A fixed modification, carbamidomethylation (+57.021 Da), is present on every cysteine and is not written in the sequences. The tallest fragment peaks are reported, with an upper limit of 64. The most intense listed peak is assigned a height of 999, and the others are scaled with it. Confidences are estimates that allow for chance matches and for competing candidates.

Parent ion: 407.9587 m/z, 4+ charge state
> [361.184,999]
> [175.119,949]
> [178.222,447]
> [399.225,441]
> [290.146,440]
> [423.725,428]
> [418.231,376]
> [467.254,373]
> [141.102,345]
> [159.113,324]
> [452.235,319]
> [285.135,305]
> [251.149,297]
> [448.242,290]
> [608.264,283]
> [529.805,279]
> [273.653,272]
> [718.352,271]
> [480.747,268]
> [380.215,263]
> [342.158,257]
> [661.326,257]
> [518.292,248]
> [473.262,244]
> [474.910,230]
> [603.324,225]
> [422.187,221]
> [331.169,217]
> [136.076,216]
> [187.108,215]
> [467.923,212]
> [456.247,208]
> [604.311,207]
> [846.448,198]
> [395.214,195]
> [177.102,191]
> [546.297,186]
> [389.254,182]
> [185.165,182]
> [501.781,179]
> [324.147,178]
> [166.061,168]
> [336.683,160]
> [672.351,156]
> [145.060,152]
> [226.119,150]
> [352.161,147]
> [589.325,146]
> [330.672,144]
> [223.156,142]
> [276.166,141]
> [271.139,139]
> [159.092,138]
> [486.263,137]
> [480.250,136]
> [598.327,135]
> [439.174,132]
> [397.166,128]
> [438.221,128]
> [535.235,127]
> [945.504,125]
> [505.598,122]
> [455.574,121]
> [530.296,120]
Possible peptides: unknown
Measured neutral mass: 1627.806 Da

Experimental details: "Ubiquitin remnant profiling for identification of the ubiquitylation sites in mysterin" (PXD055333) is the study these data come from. Organism: Homo sapiens. Sample conditions: strain: HEK293T; material: cells; genotype: mysterin wild type overexpression; extract: K-ε-GG ubiquitin remnant peptide enrichment. Protease for the digest: trypsin. Mass spectrometer Orbitrap Fusion Lumos, fragmentation HCD.